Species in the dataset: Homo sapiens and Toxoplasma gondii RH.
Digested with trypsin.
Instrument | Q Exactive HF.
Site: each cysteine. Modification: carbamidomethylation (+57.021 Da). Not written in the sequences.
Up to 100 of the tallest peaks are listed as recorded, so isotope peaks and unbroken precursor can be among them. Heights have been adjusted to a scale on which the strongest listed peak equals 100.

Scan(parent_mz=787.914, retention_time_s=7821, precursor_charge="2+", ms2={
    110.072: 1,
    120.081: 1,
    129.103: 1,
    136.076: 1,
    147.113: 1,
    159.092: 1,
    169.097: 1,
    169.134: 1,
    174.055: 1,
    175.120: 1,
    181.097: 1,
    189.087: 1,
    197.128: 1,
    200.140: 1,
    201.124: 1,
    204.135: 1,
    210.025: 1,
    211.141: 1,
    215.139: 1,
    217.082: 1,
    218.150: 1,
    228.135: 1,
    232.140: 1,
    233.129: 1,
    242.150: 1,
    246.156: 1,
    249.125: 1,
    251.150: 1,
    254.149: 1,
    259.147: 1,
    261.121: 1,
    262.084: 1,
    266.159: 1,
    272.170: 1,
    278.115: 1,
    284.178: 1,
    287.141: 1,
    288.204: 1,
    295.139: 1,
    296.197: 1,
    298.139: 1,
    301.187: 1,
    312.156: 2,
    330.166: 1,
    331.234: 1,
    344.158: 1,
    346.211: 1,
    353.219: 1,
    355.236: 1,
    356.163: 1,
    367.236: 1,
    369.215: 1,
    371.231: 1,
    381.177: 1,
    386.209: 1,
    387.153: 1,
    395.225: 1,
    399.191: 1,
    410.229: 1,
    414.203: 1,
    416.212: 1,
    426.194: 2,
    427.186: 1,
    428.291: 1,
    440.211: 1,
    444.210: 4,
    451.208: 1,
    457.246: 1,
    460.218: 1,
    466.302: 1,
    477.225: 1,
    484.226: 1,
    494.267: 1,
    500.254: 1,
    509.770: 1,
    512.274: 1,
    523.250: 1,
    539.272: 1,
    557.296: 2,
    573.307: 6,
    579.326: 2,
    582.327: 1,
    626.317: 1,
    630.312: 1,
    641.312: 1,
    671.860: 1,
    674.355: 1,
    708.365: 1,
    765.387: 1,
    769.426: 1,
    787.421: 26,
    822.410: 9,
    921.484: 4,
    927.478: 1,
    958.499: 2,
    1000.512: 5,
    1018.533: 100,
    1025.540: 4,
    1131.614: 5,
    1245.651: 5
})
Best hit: DTLNIPVGGEGLYAR 0.90
Modifications: none
Elemental formula: C69H111N19O23
Monoisotopic mass: 1573.8100 Da
Cleavages seen: 11 of 14
Source protein: Putative transmembrane protein (BN1205_025590, B6KJ93)
Residues: 96-110
Residues the ladder does not order: D1-T2, G11-Y13
Peak assignments: 136.076 is imm. Y, 169.134 is internal-PV-CO, 175.120 is y1, 189.087 is a2, 197.128 is internal-PV, 200.140 is internal-LN-CO, 215.139 is internal-TL, 217.082 is b2, 228.135 is internal-LN, 246.156 is y2, 254.149 is internal-PVG, 312.156 is b3-H2O, 330.166 is b3, 367.236 is internal-IPVG, 416.212 is a4, 427.186 is b4-NH3, 440.211 is internal-PVGGE, 444.210 is b4, 509.770 is y10++, 557.296 is b5, 579.326 is y5, 708.365 is y6, 765.387 is y7, 822.410 is y8, 921.484 is y9, 1018.533 is y10, 1131.614 is y11, 1245.651 is y12